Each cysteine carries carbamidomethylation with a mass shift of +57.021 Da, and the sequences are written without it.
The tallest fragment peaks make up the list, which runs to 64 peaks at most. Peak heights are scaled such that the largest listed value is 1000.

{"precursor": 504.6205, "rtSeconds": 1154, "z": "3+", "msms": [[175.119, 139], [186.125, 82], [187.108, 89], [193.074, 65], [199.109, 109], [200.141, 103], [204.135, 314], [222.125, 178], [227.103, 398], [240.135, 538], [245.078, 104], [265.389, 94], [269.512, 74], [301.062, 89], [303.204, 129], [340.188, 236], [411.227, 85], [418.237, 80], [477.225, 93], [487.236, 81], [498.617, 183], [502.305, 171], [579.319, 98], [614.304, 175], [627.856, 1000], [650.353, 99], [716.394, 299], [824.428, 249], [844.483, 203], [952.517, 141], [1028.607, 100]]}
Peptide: EKPELAKDVAQVGK
P(correct): 0.99
Monoisotopic mass: 1510.8355 Da; Intensity explained: 73%; Bond coverage: 8 of 13; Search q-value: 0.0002; Precursor neutral mass: 1510.840 Da; Order taken from the database: E1-K2, L5-A6, D8-V9, A10-Q11, G13-K14
Ion assignments: y2 (204.135), y3 (303.204), y5 (502.305), y7 (716.394), y8 (844.483), y10 (1028.607), y11^2 (579.319), y12^2 (627.856), y2-H2O (186.125), y2-NH3 (187.108), b2-H2O (240.135), b6-H2O (650.353), precursor-H2O^3 (498.617), PE-CO internal (199.109), AK internal (200.141), PE internal (227.103), PEL internal (340.188), PELA internal (411.227)

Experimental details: Sample details: organism: Plasmodium falciparum; strain: NF54; extract: streptavidin pull-down of biotinylated proteins; method: nanoLC-MS/MS Orbitrap Exploris 480 DDA positive mode. For digestion, trypsin was used. Note that fragmentation was by HCD.